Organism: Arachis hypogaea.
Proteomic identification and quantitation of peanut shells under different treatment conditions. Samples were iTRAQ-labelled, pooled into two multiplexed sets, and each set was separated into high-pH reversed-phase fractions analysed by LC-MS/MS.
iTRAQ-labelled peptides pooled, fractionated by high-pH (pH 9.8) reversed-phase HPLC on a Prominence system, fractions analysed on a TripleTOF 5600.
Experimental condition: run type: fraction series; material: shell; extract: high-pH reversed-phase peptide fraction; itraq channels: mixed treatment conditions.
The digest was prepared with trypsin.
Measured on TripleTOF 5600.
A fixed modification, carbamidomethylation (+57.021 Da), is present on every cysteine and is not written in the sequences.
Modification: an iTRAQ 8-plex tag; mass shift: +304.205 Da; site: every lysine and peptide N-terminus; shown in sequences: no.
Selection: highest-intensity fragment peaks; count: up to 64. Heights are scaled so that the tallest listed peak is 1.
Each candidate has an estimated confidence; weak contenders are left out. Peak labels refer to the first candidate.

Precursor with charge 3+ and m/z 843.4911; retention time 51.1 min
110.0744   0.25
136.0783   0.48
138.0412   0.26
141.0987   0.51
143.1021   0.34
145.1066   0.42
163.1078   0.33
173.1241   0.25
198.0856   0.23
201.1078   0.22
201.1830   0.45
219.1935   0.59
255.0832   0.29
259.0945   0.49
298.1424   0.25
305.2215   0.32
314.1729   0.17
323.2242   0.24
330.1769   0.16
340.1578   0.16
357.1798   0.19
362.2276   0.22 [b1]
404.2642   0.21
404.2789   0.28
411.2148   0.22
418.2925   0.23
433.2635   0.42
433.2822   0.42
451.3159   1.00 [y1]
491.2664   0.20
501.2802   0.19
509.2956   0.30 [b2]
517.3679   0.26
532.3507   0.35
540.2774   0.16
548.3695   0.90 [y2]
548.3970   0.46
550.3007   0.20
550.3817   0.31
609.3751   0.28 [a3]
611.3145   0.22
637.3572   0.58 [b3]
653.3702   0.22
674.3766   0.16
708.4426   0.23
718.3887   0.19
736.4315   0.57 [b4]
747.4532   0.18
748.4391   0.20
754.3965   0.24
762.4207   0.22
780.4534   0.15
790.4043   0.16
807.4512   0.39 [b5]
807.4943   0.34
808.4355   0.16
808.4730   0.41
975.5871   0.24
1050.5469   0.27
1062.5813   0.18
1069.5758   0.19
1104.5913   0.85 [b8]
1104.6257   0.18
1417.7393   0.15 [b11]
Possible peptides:
* GFQVAPAELEALLLSHPK, 0.99
Chemical formula: C103[13C]14H190N28[15N]2O31
Monoisotopic mass: 2527.4624 Da
Explained intensity: 26%
Organism: Arachis hypogaea
Neutral mass: 2527.451 Da
Stretches of unproven order: P6-E8, L9-A11, L12-H16